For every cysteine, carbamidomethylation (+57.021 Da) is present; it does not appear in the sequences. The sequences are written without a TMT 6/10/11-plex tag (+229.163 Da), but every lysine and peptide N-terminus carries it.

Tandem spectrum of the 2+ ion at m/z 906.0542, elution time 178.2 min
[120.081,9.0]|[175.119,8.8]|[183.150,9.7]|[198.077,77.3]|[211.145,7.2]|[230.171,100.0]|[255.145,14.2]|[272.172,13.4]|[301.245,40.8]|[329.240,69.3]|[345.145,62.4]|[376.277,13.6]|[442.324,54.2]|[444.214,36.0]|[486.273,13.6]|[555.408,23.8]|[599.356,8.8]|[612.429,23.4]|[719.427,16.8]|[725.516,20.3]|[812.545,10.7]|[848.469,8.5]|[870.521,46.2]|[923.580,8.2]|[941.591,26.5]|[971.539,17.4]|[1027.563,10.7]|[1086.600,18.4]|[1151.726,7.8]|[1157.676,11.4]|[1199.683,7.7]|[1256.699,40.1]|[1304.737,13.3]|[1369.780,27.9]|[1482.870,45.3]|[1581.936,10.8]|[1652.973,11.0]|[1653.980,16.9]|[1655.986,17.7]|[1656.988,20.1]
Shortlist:
- VLLGLSEPIFQLPR, secure, 99%
Mods: only the fixed ones
Calculated monoisotopic mass: 1810.0919 Da
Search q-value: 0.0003
Protein: Mitofusin-1 (MFN1, Q8IWA4)
Residues: 544-557
Ions assigned: tag ion 230.171 | b1 329.240 | b2 442.324 | y7 870.521 | y13 1482.870 | a1 301.245 | y11 1256.699 | y12 1369.780 | b7 941.591 | b3 555.408 | b4 612.429 | b5 725.516 | y9 1086.600 | y2-NH3 255.145 | int. PIFQ 486.273 | y2 272.172 | b6 812.545 | int. PI-CO 183.150 | immonium F 120.081 | y1 175.119 | int. PIFQL 599.356 | b7-H2O 923.580 | b9 1151.726 | y10 1199.683 | int. PI 211.145

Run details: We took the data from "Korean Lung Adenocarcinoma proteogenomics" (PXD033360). Source organism: Homo sapiens. The enzyme used for digestion was trypsin. Fragmentation was carried out by HCD, with Q Exactive as the instrument.